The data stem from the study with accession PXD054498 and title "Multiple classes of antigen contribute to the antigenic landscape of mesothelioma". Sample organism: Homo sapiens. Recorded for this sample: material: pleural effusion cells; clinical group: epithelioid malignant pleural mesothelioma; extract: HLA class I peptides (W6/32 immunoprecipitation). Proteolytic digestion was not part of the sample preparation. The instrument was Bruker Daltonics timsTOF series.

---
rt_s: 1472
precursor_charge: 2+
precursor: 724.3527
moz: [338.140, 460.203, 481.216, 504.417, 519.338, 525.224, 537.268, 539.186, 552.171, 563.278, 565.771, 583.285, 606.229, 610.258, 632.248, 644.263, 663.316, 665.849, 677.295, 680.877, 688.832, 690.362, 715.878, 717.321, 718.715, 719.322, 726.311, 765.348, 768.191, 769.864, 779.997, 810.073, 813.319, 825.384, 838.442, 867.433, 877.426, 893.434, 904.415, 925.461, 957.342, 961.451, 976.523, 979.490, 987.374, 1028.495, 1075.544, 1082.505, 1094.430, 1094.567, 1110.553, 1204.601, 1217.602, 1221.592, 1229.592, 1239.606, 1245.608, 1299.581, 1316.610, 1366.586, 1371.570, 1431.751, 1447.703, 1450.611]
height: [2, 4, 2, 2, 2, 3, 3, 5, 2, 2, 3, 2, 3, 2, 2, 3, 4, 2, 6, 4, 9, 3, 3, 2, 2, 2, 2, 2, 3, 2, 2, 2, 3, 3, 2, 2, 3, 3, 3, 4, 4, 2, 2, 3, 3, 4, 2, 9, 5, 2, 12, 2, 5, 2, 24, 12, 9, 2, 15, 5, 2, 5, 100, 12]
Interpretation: AHESVVKSEDFSL (prob. 0.99)
Formula: C63H98N16O23
Monoisotopic mass: 1446.6991 Da
Precursor mass error: -5.7 ppm
Share of listed intensity explained: 56%
Backbone bonds with an ion: 9 of 12
Protein match: Cytochrome c oxidase subunit 4 isoform 1, mitochondrial (COX4I1, P13073)
Protein positions: 23-35
Protein's organism: Homo sapiens
Residues the ladder does not order: S4-V6, K7-S8
What each peak is: precursor (1447.703) | b11 (1229.592) | b12 (1316.610) | y10 (1110.553) | y11 (1239.606) | b10 (1082.505) | y12++ (688.832) | internal KSED (460.203) | y7 (825.384) | y5 (610.258) | b12-NH3 (1299.581) | y11-H2O (1221.592) | b3 (338.140) | b8 (838.442) | y4 (481.216)